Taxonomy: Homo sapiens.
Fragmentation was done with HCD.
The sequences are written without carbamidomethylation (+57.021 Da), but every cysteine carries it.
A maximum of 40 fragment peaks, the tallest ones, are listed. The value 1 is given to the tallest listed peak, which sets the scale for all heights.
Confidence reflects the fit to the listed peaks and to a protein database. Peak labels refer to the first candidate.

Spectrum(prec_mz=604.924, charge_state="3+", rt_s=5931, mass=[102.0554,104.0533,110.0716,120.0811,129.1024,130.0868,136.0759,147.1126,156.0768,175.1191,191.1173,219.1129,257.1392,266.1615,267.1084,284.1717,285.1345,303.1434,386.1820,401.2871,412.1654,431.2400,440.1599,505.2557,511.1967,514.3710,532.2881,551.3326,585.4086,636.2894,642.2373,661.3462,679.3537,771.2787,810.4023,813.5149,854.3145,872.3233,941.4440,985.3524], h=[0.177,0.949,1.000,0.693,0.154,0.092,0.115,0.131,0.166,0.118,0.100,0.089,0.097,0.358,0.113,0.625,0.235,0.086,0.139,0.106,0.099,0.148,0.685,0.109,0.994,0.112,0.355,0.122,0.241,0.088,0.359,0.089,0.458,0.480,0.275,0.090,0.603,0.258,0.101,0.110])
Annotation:
102.0554: imm(E)
104.0533: imm(M)
110.0716: imm(H)
120.0811: imm(F)
129.1024: y1-H2O
130.0868: y1-NH3
147.1126: y1
257.1392: internal FH-CO
266.1615: y2-H2O
267.1084: internal EH
284.1717: y2
285.1345: internal FH
386.1820: internal TFH
412.1654: a3
431.2400: y3
440.1599: b3
511.1967: b4
532.2881: y4
642.2373: b5
661.3462: y5-H2O
679.3537: y5
771.2787: b6
810.4023: y6
854.3145: b7-H2O
872.3233: b7
941.4440: y7
985.3524: b8-H2O
Leading candidate: (ac)-MEHAMETMMFTFHK (0.99)
Formula: C79H117N19O22S4 | Matched intensity: 86% | Bond coverage: 11 of 13 | Protein's organism: Homo sapiens | Precursor neutral mass: 1811.750 Da